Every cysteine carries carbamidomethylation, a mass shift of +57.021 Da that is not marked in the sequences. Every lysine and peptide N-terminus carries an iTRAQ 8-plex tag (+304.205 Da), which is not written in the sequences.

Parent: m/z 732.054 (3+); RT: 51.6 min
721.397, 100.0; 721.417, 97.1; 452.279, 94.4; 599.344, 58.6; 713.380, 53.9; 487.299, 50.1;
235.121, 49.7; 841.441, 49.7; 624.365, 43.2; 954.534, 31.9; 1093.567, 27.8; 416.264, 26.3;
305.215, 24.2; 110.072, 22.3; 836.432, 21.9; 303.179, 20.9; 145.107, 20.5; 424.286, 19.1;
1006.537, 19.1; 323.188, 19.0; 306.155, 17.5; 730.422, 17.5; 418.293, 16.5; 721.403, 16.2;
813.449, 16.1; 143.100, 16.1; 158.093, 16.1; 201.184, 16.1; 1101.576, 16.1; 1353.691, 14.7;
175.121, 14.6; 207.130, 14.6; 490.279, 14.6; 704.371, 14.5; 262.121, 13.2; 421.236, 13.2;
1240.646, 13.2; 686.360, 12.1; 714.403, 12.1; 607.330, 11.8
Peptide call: FFNQLFSGLDPHALAGR
Confidence: 0.99
Elemental formula: C95[13C]7H152N27[15N]O26; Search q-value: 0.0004; Protein's organism: Mus musculus; Neutral mass: 2193.140 Da; Order not shown by the fragments: G8-L9, A15-G16
Explained peaks:
* 175.121 = y(1)
* 303.179 = y(3)
* 416.264 = y(4)
* 487.299 = y(5)
* 624.365 = y(6)
* 721.417 = y(7)
* 836.432 = y(8)
* 1006.537 = y(10)
* 1093.567 = y(11)
* 1240.646 = y(12)
* 452.279 = b(1)
* 599.344 = b(2)
* 713.380 = b(3)
* 841.441 = b(4)
* 954.534 = b(5)
* 158.093 = y(1)-NH3
* 607.330 = y(6)-NH3
* 704.371 = y(7)-NH3
* 424.286 = a(1)
* 813.449 = a(4)
* 262.121 = int. FN
* 306.155 = int. PHA
* 490.279 = int. PHALA
* 110.072 = H immonium
* 305.215 = cleaved tag

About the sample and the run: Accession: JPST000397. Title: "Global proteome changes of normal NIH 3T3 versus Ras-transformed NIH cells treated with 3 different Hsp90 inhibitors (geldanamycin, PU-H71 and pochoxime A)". The sample under study is from Mus musculus. The sample: material: cultured fibroblast cells; time: 24 h treatment; medium: DMEM with 10% fetal bovine serum; mixed in run: normal NIH-3T3 and Ras-transformed NIH-3T3 cells treated with vehicle (DMSO), geldanamycin, PU-H71 or pochoxime A. The protein sample was treated with trypsin for digestion. Acquisition was done on TripleTOF 5600.